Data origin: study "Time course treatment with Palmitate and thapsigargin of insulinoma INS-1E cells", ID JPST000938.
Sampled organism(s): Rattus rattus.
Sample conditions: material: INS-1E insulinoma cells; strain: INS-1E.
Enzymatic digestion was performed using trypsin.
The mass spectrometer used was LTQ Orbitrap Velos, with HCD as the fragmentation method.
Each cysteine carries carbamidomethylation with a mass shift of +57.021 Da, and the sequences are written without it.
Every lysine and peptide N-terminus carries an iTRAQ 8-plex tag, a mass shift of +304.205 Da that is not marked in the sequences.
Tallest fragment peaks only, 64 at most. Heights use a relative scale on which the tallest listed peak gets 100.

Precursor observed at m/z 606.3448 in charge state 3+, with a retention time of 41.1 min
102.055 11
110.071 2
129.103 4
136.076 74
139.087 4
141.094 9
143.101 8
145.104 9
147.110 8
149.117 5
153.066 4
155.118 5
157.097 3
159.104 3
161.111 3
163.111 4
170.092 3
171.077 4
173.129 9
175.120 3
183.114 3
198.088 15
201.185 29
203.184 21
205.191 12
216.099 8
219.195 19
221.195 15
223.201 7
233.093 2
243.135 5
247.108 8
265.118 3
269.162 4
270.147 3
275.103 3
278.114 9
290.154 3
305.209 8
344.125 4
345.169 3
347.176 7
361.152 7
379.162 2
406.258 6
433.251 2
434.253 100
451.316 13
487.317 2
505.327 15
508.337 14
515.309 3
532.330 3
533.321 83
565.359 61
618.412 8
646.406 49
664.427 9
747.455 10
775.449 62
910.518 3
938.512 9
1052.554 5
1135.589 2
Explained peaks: 451.316 y1; 508.337 y2; 565.359 y3; 664.427 y4; 434.253 b1; 533.321 b2; 646.406 b3; 775.449 b4; 938.512 b5; 1052.554 b6; 515.309 b2-H2O; 1135.589 b7-H2O; 406.258 a1; 505.327 a2; 618.412 a3; 747.455 a4; 910.518 a5; 129.103 int VG-CO; 157.097 int VG; 198.088 int NT-H2O; 216.099 int NT; 243.135 int LE; 278.114 int YN; 361.152 int YNT-H2O; 379.162 int YNT; 102.055 Imm-E; 136.076 Imm-Y; 305.209 cleaved tag
Assignment: EVLEYNTVGGK (prob. 0.99)
Mods: only the fixed ones
Precursor mass error: -3.6 ppm
Intensity explained: 71%
Measured neutral mass: 1816.013 Da
Order not fixed by the main ion series: none